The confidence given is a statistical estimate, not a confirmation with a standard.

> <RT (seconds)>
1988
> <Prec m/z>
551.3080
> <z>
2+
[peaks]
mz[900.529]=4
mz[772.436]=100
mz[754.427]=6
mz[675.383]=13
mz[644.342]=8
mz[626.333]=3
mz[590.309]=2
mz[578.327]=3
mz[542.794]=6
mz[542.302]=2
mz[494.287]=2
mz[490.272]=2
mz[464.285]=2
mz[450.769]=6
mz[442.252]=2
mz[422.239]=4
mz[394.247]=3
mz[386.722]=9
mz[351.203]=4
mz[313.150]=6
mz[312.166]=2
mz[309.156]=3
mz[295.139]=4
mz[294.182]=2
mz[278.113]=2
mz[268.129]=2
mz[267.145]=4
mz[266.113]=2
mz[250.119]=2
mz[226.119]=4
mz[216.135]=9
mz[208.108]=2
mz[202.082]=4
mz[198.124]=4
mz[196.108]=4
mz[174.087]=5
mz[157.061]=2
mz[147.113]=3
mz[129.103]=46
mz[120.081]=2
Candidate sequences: {"NSKPPNIGFK": "99%"}
Formula: C50H80N14O14
Bond coverage: 9 of 9
Source protein: Developmentally-regulated GTP-binding protein 1 (DRG1, Q9Y295)
Protein positions: 173-182
Observed mass: 1100.601 Da
Annotation: {"147.113": "y1", "294.182": "y2", "351.203": "y3", "464.285": "y4", "578.327": "y5", "675.383": "y6", "772.436": "y7", "386.722": "y7++", "900.529": "y8", "450.769": "y8++", "494.287": "y9++", "202.082": "b2", "129.103": "y1-H2O", "442.252": "y8-NH3++", "312.166": "b3-H2O", "313.150": "b3-NH3", "174.087": "a2", "542.302": "parent-H2O++", "542.794": "parent-NH3++", "198.124": "SK-H2O internal", "216.135": "SK internal", "309.156": "PPN internal", "422.239": "PPNI internal", "626.333": "PPNIGF internal", "120.081": "imm(F)"}

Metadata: Sample organism: Homo sapiens. For these spectra the fragmentation method was HCD.